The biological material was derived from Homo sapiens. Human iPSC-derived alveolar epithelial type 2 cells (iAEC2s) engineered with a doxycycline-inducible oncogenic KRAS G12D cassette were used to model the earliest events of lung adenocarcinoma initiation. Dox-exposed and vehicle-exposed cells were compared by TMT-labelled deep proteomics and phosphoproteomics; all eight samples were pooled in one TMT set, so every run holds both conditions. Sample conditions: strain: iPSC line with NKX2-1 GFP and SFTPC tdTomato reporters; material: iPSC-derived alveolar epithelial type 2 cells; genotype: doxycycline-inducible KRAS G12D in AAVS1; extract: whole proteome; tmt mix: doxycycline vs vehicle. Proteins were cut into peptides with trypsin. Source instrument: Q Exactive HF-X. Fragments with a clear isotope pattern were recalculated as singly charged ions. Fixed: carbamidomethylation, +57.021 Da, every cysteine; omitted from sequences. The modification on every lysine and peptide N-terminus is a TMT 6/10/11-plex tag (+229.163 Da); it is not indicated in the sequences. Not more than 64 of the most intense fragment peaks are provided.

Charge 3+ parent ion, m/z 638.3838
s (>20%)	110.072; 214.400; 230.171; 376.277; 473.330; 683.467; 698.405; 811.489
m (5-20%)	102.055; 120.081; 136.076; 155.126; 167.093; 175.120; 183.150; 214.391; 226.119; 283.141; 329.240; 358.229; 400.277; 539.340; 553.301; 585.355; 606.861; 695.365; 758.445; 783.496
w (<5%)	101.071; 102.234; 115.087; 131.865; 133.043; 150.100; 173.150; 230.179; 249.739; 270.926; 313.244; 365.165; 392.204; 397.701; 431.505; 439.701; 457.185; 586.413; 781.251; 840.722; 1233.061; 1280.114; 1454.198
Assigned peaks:
230.171,cleaved tag
473.330,y2
110.072,imm H
376.277,y1
698.405,b5
683.467,y4
811.489,b6
400.277,b2
329.240,b1
283.141,int. PQG
226.119,int. PQ
783.496,a6
101.071,imm Q
586.413,y3
Interpretation: VAPSNLPQGHPLPK (very high, 99%)
Elemental formula: C82[13C]8H147N21[15N]2O22 | Calculated monoisotopic mass: 1912.1300 Da | Mass error: -0.2 ppm | Explained intensity: 60% | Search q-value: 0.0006 | From protein: Uncharacterized protein C6orf132 (C6orf132, Q5T0Z8) | Protein positions: 949-962 | Species: Homo sapiens | Observed mass: 1912.130 Da | Residues the ladder does not order: P3-N5, P7-H10